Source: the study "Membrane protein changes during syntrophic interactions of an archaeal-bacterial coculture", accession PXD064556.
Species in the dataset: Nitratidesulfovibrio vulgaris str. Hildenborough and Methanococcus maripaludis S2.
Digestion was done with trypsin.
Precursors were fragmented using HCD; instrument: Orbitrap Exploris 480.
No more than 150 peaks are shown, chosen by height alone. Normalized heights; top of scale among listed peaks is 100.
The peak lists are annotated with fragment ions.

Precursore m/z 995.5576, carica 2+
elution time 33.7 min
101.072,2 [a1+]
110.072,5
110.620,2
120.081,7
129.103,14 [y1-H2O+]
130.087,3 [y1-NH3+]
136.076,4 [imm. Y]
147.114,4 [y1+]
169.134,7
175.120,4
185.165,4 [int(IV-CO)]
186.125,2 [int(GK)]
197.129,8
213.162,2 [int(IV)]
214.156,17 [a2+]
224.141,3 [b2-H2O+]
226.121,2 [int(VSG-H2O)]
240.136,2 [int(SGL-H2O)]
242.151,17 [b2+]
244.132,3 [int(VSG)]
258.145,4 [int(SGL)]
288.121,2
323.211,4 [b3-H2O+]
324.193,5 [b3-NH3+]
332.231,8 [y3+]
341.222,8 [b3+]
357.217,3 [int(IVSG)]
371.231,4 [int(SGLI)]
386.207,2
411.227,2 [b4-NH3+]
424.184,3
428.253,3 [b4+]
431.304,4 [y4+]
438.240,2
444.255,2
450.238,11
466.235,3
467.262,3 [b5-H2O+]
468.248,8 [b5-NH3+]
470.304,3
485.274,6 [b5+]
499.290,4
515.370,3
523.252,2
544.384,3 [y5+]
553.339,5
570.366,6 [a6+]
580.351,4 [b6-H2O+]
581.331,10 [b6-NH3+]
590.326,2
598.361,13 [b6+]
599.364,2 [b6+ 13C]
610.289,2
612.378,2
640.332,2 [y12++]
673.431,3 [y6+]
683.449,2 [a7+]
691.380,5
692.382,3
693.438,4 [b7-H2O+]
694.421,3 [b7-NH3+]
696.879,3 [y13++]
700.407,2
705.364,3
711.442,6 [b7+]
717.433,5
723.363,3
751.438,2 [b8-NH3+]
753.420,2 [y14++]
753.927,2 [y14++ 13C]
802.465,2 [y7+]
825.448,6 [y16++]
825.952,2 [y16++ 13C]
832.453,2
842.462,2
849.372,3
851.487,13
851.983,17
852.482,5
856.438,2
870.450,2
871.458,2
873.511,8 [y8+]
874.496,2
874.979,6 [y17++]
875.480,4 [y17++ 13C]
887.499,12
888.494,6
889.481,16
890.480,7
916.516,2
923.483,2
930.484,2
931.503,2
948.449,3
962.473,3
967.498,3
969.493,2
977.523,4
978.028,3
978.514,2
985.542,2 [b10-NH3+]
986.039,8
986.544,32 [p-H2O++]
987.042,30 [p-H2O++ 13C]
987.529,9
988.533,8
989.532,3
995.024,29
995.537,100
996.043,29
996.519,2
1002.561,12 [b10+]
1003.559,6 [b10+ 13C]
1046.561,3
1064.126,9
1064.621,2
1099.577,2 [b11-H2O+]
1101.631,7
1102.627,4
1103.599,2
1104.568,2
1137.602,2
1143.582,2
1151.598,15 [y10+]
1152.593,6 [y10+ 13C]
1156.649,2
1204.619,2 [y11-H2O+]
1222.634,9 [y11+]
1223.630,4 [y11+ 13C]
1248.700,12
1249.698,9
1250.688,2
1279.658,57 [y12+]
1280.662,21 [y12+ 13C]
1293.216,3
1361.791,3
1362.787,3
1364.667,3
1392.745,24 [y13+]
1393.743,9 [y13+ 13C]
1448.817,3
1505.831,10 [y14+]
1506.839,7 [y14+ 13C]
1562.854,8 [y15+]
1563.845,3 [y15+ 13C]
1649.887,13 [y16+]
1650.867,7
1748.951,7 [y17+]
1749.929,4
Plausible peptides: {"QIVSGLIGAYDAEELVGKK": 0.99}
Molecular formula: C89H148N22O29
Error: +11.2 ppm
Protein match: Methionine--tRNA ligase (metG, Q6M0E5)
Residues: 599-617
Organism: Methanococcus maripaludis
Measured neutral mass: 1989.101 Da
Order not shown by the fragments: Q1-I2, G17-K18